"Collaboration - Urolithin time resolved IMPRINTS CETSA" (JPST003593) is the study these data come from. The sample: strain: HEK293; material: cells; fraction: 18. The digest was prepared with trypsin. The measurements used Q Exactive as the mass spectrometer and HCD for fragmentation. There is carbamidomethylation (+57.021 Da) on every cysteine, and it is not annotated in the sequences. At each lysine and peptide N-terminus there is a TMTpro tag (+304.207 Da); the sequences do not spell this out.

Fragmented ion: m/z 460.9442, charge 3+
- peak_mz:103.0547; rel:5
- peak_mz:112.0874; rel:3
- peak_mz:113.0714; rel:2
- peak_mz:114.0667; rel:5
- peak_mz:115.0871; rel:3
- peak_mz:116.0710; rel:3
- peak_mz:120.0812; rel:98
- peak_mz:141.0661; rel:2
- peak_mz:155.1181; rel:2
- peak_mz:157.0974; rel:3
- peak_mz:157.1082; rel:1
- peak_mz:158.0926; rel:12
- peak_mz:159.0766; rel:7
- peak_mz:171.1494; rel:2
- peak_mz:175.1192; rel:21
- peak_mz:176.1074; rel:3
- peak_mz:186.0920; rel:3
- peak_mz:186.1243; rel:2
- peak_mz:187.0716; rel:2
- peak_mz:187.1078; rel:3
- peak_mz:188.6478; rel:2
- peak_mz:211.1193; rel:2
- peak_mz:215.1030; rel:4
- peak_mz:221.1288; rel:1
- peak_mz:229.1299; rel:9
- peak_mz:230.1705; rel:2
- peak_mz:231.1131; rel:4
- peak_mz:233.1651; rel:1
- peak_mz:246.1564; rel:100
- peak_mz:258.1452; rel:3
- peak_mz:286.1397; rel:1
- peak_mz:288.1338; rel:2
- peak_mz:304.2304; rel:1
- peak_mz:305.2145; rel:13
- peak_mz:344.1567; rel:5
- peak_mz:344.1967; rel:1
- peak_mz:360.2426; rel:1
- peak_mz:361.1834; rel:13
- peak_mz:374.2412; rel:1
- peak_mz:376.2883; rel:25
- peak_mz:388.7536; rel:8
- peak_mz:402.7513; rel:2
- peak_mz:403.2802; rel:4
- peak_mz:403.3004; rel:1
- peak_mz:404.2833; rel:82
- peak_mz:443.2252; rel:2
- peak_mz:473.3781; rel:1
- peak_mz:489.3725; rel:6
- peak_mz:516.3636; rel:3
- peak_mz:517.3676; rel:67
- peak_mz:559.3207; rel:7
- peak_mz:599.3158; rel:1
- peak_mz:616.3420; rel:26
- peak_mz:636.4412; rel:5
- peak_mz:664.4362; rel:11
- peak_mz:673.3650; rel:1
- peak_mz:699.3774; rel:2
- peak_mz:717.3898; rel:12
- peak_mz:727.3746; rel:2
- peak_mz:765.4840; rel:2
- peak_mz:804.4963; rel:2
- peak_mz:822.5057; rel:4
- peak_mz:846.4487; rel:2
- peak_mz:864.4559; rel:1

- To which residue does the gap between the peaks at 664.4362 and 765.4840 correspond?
  The observed gap, 101.0478, agrees with the residue mass of threonine (T), 101.0477.

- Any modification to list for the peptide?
  Nope.

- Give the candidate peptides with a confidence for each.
  VLFTGVVDAR
Confidence: 0.99
Other possibilities: nothing close

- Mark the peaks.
  175.1192 = y1; 246.1564 = y2; 361.1834 = y3; 559.3207 = y5; 616.3420 = y6; 717.3898 = y7; 864.4559 = y8; 404.2833 = b1; 517.3676 = b2; 664.4362 = b3; 765.4840 = b4; 822.5057 = b5; 157.1082 = y1-H2O; 158.0926 = y1-NH3; 229.1299 = y2-NH3; 344.1567 = y3-NH3; 443.2252 = y4-NH3; 599.3158 = y6-NH3; 699.3774 = y7-H2O; 846.4487 = y8-H2O; 804.4963 = b5-H2O; 376.2883 = a1; 489.3725 = a2; 636.4412 = a3; 141.0661 = internal TG-H2O; 157.0974 = internal GV; 159.0766 = internal TG; 187.0716 = internal DA; 187.1078 = internal VD-CO; 215.1030 = internal VD; 258.1452 = internal TGV; 286.1397 = internal VDA; 112.0874 = immonium R-NH3; 120.0812 = immonium F; 305.2145 = whole tag

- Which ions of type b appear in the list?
  b1, b2, b3, b4 and b5.

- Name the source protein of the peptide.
  Mediator of DNA damage checkpoint protein 1 (MDC1, Q14676), residues 1895 to 1904.

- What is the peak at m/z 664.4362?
  The signal at m/z 664.4362 corresponds to b3, namely the first 3 residues (VLF), charge 1+.

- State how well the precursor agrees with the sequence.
  Against the calculated m/z of 460.9439, the error is +0.7 ppm.